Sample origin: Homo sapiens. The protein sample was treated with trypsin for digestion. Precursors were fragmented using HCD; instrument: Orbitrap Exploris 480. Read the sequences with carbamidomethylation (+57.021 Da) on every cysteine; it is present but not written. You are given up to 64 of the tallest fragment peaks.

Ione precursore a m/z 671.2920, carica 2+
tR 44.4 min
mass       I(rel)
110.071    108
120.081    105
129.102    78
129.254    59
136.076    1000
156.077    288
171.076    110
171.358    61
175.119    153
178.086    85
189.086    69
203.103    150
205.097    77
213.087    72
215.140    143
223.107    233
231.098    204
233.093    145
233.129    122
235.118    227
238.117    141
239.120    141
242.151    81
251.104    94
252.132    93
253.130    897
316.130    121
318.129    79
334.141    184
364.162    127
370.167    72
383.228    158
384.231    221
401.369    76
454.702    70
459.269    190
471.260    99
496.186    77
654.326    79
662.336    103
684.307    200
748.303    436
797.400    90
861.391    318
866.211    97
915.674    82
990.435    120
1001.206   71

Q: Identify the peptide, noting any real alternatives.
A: {"YSTELGM[Oxidation]YQPH": "very strong"}

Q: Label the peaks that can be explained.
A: Imm-H (110.071) | Imm-Y (136.076) | y1 (156.077) | internal-ST-H2O (171.076) | internal-ST (189.086) | internal-TE-CO (203.103) | internal-TE-H2O (213.087) | a2 (223.107) | internal-TE (231.098) | b2-H2O (233.093) | y2-H2O (235.118) | b2 (251.104) | y2 (253.130) | internal-STE (318.129) | b3-H2O (334.141) | y3-NH3 (364.162) | internal-GM[Oxidation]YQ (496.186) | y6-CH4SO (684.307) | y6 (748.303) | y7-CH4SO (797.400) | y7 (861.391) | y8 (990.435)

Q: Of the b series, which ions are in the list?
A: b2.